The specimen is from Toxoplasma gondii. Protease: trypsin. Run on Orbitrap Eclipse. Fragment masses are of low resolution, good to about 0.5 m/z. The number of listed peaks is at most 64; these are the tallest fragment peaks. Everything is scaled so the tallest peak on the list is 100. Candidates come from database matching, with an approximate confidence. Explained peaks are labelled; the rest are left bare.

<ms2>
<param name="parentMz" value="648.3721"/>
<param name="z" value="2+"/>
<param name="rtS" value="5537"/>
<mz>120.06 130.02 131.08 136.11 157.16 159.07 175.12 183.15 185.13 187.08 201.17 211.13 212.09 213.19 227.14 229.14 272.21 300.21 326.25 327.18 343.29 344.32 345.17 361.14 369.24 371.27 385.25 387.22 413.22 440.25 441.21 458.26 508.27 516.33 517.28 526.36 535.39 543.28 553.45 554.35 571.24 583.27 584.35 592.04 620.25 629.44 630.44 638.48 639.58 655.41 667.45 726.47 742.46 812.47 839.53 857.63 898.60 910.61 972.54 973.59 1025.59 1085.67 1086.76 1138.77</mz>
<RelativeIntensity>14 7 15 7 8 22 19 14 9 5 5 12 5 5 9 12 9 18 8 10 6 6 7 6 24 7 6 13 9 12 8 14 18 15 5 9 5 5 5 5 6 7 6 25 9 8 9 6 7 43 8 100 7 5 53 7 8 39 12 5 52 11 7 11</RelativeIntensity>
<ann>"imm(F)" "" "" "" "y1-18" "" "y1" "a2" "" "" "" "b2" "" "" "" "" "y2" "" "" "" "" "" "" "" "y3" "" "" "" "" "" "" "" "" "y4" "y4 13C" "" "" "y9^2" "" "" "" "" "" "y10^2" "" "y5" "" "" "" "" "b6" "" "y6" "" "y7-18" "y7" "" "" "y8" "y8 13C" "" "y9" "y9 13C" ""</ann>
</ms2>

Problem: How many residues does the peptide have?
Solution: It contains 11 residues.

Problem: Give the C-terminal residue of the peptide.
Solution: Arginine, i.e. R.

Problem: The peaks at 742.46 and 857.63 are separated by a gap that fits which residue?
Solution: That is a gap of 115.17, so it matches aspartate (D) (residue mass 115.03).

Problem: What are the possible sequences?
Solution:
1. LPLDDLLFPPR, near certain

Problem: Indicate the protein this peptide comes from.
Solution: CPSF A subunit region protein (TGME49_267710, S8EVR5), residues 392 to 402.

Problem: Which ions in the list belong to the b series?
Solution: b2 and b6.